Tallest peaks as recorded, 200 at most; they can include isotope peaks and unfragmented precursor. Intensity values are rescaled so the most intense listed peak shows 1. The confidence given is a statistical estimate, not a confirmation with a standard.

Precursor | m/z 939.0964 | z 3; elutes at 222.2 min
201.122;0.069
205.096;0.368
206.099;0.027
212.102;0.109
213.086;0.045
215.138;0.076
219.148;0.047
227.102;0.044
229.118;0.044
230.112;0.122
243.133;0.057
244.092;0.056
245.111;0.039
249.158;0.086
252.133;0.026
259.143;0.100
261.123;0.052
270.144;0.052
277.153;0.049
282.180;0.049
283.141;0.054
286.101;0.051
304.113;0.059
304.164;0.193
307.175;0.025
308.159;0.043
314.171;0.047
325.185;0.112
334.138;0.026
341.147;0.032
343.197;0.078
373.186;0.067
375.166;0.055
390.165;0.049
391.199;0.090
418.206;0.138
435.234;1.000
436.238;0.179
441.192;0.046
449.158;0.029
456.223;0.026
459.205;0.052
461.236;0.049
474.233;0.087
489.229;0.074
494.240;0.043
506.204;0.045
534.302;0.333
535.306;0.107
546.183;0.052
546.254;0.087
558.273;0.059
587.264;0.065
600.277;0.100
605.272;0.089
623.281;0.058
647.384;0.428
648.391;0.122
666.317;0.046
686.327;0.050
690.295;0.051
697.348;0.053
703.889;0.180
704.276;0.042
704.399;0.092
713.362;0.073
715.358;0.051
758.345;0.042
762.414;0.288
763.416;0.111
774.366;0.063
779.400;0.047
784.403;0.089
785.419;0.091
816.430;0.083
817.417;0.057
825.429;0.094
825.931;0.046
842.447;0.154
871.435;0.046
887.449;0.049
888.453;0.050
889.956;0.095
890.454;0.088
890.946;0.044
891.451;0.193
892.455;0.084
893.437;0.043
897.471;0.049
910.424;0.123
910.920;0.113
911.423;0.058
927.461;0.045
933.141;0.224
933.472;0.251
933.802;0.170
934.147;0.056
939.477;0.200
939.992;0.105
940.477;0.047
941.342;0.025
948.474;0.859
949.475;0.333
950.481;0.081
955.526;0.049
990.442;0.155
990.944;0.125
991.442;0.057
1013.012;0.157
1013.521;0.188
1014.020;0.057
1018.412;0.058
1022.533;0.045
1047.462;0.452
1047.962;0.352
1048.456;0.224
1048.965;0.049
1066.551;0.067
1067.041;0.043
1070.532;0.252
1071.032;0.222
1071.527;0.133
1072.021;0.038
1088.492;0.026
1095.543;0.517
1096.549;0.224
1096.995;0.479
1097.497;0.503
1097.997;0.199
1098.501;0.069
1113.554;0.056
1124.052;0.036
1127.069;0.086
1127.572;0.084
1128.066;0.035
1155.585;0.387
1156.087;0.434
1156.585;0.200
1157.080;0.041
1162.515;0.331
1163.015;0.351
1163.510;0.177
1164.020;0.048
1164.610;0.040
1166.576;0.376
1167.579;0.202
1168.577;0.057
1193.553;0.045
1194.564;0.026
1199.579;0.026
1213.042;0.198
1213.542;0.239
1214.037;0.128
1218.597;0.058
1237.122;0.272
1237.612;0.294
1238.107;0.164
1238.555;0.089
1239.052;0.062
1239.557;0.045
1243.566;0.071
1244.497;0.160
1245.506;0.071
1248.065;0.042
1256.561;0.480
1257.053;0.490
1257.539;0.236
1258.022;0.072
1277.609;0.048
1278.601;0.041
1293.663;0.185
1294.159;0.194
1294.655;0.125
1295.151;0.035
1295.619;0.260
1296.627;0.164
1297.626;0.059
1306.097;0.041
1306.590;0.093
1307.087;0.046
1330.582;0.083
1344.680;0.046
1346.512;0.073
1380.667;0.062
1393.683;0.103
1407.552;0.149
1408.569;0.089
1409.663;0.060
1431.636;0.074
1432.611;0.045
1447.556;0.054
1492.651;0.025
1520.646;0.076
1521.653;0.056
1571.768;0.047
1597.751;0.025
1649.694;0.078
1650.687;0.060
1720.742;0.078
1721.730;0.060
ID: GFVSTMVNC[Carbamidomethyl]PEYIEAFGEDIVPYR + a sodium ion in place of a proton (+21.982 Da) (site open)
P(correct): 90%
Peak annotations: 435.234 is y3+; 534.302 is y4+; 647.384 is y5+; 762.414 is y6+; 891.451 is y7+; 948.474 is y8+; 1095.543 is y9+; 1166.576 is y10+; 1295.619 is y11+; 1571.768 is y13+; 910.424 is y15++; 990.442 is y16++; 1047.462 is y17++; 1096.995 is y18++; 1162.515 is y19++; 1213.042 is y20++; 1256.561 is y21++; 1306.097 is y22++; 205.096 is b2+; 304.164 is b3+; 391.199 is b4+; 623.281 is b6+; 1244.497 is b11+; 1407.552 is b12+; 1520.646 is b13+; 1649.694 is b14+; 1720.742 is b15+; 418.206 is y3-NH3+; 259.143 is y4-NH3++; 1277.609 is y11-H2O+; 1088.492 is y18-NH3++; 373.186 is b4-H2O+; 474.233 is b5-H2O+; 605.272 is b6-H2O+; 1492.651 is a13+; 201.122 is int DI-CO; 215.138 is int IE-CO; 229.118 is int DI; 243.133 is int IE; 249.158 is int YI-CO; 261.123 is int PY; 277.153 is int YI; 314.171 is int IEA; 334.138 is int FGE; 461.236 is int IEAF; 206.099 is b2+ 13C; 436.238 is y3+ 13C; 535.306 is y4+ 13C; 648.391 is y5+ 13C; 763.416 is y6+ 13C; 892.455 is y7+ 13C; 910.920 is y15++ 13C; 911.423 is y15++ 13C2; 949.475 is y8+ 13C; 950.481 is y8+ 13C2; 990.944 is y16++ 13C; 991.442 is y16++ 13C2; 1047.962 is y17++ 13C; 1048.456 is y17++ 13C2; 1048.965 is y17++ 13C3; 1096.549 is y9+ 13C; 1097.497 is y18++ 13C; 1097.997 is y18++ 13C2; 1098.501 is y18++ 13C3; 1163.015 is y19++ 13C; 1163.510 is y19++ 13C2; 1164.020 is y19++ 13C3; 1167.579 is y10+ 13C; 1168.577 is y10+ 13C2; 1213.542 is y20++ 13C; 1214.037 is y20++ 13C2; 1245.506 is b11+ 13C; 1257.053 is y21++ 13C; 1296.627 is y11+ 13C; 1297.626 is y11+ 13C2; 1306.590 is y22++ 13C; 1307.087 is y22++ 13C2; 1521.653 is b13+ 13C; 1650.687 is b14+ 13C; 1721.730 is b15+ 13C

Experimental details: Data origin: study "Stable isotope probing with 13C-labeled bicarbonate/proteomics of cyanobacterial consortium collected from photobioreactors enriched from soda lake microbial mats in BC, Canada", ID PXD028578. Species sampled: Phormidium sp. OSCR. Experimental condition: material: cell pellet; treatment: 13C-bicarbonate (2% 13C); setting: stirred photobioreactor, 16:8 h light:dark. The peptides result from digestion with trypsin. The spectra come from Q Exactive, and fragmentation was by HCD.